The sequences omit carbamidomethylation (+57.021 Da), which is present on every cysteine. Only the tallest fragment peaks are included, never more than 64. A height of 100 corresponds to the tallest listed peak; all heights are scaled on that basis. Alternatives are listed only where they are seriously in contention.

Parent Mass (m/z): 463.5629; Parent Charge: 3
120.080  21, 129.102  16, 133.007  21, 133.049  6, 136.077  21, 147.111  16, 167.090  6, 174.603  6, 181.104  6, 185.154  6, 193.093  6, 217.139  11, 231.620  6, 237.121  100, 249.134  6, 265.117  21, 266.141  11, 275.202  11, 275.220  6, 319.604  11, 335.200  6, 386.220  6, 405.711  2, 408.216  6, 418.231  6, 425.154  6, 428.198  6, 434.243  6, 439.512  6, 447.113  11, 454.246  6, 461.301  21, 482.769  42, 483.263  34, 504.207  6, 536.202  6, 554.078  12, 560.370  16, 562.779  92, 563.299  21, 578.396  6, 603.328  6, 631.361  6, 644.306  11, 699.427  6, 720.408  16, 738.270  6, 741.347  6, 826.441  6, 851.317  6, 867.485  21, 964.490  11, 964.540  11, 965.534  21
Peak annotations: y1 at 147.111, y2 at 275.202, y4 at 461.301, y5 at 560.370, y6 at 720.408, y7 at 867.485, y7^2 at 434.243, y8 at 964.540, y8^2 at 482.769, y9^2 at 562.779, y10^2 at 644.306, b2 at 265.117, b3 at 425.154, y1-18 at 129.102, b4-18 at 504.207, a2 at 237.121, F immonium at 120.080, Y immonium at 136.077, y8^2 M+1 at 483.263
Top candidate: TYCPFCVSVKK (confidence 99%)
Calculated mass: 1387.6628 Da
Error: +2.9 ppm
Share of listed intensity explained: 64%
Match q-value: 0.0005
Source protein: Glutaredoxin domain-containing protein (VitviT2T_022428, A0ABY9D9T0)
Location: 21-31
Species: Vitis vinifera
Order taken from the database: S8-V9

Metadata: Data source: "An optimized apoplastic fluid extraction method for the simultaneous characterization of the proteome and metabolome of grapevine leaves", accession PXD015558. Taxonomy: Vitis vinifera. The sample: material: leaf apoplastic fluid; extract: apoplastic proteins, methanol/ammonium acetate precipitated, in-gel trypsin digest. The proteins underwent trypsin digestion. Mass spectrometer: TripleTOF 6600.